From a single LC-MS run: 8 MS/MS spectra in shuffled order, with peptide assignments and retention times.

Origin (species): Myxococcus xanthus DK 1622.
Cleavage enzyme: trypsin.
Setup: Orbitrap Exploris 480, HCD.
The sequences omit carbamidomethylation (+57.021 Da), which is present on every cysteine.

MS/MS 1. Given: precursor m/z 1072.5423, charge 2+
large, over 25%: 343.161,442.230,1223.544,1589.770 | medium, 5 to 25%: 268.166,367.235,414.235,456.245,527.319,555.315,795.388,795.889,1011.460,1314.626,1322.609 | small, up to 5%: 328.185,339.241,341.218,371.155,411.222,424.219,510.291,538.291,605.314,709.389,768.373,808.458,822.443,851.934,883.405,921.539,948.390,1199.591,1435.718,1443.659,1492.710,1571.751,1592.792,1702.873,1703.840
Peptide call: VDQVIPGLVPDQDYTLDEK, secure, 99%
Annotation: 268.166: internal-IPG | 341.218: internal-QVI | 343.161: b3 | 367.235: internal-VIPG | 414.235: a4 | 424.219: b4-18 | 442.230: b4 | 456.245: internal-DQVI | 527.319: a5 | 538.291: b5-17 | 555.315: b5 | 605.314: y5 | 709.389: b7 | 768.373: y6 | 795.388: y14^2+ | 795.889: y14^2+ isotope | 851.934: y15^2+ | 883.405: y7 | 921.539: b9 | 1011.460: y8 | 1223.544: y10 | 1322.609: y11 | 1492.710: y13 | 1571.751: y14-18 | 1589.770: y14
RT: 30.5 min

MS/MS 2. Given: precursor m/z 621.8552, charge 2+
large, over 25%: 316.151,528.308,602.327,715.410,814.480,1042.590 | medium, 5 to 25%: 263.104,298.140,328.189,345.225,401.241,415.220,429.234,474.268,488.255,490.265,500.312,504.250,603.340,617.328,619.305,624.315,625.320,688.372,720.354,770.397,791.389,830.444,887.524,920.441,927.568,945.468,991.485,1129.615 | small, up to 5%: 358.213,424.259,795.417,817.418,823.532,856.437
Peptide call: LSDIVLQEVAR, secure, 99%
Annotation: 298.140: b3-18 | 316.151: b3 | 328.189: internal-DIV | 345.225: y3 | 358.213: y6^2+ | 401.241: a4 | 415.220: internal-SDIV | 429.234: b4 | 474.268: y4 | 500.312: a5 | 528.308: b5 | 602.327: y5 | 715.410: y6 | 814.480: y7 | 927.568: y8 | 1042.590: y9 | 1129.615: y10
Looks chimeric with: QLTMLSAEAEATEESVR [z=3] - 490.265: y4 | 619.305: y5 | 720.354: y6 | 791.389: y7 | 945.468: b9
RT: 26.3 min

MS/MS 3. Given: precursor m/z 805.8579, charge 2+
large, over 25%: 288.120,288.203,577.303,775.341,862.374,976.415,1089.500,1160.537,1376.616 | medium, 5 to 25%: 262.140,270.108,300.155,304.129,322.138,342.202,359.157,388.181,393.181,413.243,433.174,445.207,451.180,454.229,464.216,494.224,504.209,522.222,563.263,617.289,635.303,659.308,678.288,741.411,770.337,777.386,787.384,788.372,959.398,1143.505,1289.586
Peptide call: AYSEALNSPDCDIR, secure, 99%
Annotation: 270.108: internal-SEA-18 | 288.120: internal-SEA | 288.203: y2 | 304.129: b3-18 | 322.138: b3 | 433.174: b4-18 | 451.180: b4 | 494.224: a5 | 504.209: b5-18 | 522.222: b5 | 563.263: y4 | 617.289: b6-18 | 635.303: b6 | 678.288: y5 | 770.337: y13^2+ | 775.341: y6 | 862.374: y7 | 959.398: y8-17 | 976.415: y8 | 1089.500: y9 | 1143.505: y10-17 | 1160.537: y10 | 1289.586: y11 | 1376.616: y12
RT: 17.8 min

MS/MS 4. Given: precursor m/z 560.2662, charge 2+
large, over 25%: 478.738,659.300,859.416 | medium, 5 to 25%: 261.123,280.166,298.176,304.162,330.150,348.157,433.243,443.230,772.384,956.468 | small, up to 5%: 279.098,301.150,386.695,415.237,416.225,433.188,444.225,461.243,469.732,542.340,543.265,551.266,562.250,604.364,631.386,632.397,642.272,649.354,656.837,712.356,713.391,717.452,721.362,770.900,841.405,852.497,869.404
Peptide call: YPSLPEEER, probable, 90%
Annotation: 261.123: b2 | 280.166: internal-PSL-18 | 298.176: internal-PSL | 304.162: y2 | 330.150: y5^2+ | 348.157: b3 | 386.695: y6^2+ | 433.243: a4 | 443.230: b4-18 | 461.243: b4 | 469.732: y8-18^2+ | 478.738: y8^2+ | 551.266: p-18^2+ | 562.250: y4 | 642.272: y5-17 | 659.300: y5 | 772.384: y6 | 841.405: y7-18 | 859.416: y7 | 956.468: y8
RT: 17.6 min

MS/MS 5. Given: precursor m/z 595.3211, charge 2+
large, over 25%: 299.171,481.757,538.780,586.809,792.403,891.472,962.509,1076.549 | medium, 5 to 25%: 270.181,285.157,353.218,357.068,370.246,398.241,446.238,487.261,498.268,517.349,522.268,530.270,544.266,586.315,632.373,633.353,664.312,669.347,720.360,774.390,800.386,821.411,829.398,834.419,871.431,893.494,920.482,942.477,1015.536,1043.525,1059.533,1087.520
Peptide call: INAVCDRLTK, secure, 99%
Annotation: 285.157: internal-NAV | 299.171: b3 | 370.246: a4 | 398.241: b4 | 446.238: y7^2+ | 481.757: y8^2+ | 517.349: y4 | 522.268: b9^2+ | 530.270: y9-17^2+ | 538.780: y9^2+ | 586.315: p-18^2+ | 586.809: p-17^2+ | 632.373: y5 | 774.390: y6-18 | 792.403: y6 | 829.398: b7 | 891.472: y7 | 942.477: b8 | 962.509: y8 | 1015.536: a9 | 1043.525: b9 | 1059.533: y9-17 | 1076.549: y9
RT: 13.0 min

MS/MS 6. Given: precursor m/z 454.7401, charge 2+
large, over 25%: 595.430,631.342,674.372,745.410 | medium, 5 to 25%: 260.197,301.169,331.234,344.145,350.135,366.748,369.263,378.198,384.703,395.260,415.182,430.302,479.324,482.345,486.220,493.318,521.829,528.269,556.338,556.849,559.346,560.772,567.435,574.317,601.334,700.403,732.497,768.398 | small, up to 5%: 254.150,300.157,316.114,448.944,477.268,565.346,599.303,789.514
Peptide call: YADEVALK, secure, 99%
Annotation: 260.197: y2 | 300.157: internal-EVA | 316.114: internal-ADE | 331.234: y3 | 344.145: internal-DEV | 350.135: b3 | 415.182: internal-ADEV | 430.302: y4 | 559.346: y5 | 674.372: y6 | 745.410: y7
Looks chimeric with: RVILLHGPVGSSK [z=3] - 369.263: b3 | 378.198: y4 | 477.268: y5 | 482.345: b4 | 574.317: y6 | 595.430: b5 | 631.342: y7 | 768.398: y8 | 789.514: b7
RT: 15.5 min

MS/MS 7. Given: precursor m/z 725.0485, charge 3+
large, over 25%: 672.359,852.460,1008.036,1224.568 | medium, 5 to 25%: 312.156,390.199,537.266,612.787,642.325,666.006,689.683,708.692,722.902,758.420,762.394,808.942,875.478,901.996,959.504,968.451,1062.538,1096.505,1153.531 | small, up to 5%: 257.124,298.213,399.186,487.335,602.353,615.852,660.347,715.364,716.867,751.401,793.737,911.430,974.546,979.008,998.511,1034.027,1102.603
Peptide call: SAPDVSTAVDKQVLCDALRK, secure, 99%
Annotation: 312.156: internal-PDV | 399.186: internal-PDVS | 487.335: y4 | 615.852: y10^2+ | 672.359: y18^3+ | 722.902: y12^2+ | 758.420: y13^2+ | 762.394: y6 | 808.942: y14^2+ | 852.460: y15^2+ | 875.478: y7 | 901.996: y16^2+ | 959.504: y17^2+ | 974.546: y8 | 1008.036: y18^2+ | 1102.603: y9
RT: 23.3 min

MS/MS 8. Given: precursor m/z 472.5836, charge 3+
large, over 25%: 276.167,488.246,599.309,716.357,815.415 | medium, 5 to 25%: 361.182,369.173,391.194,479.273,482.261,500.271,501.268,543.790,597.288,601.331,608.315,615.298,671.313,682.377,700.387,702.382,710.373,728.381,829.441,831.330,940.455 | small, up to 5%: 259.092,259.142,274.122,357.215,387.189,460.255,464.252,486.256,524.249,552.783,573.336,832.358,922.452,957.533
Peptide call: SIEEKIDIPDTR, secure, 99%
Annotation: 259.092: internal-EE | 259.142: y2-17 | 276.167: y2 | 357.215: internal-KID | 387.189: internal-EEK | 391.194: y3 | 479.273: y8^2+ | 486.256: internal-EKID | 488.246: y4 | 500.271: internal-IEEK | 543.790: y9^2+ | 599.309: y10-18^2+ | 601.331: y5 | 608.315: y10^2+ | 682.377: b6-18 | 700.387: b6 | 716.357: y6 | 815.415: b7 | 829.441: y7 | 957.533: y8
RT: 19.5 min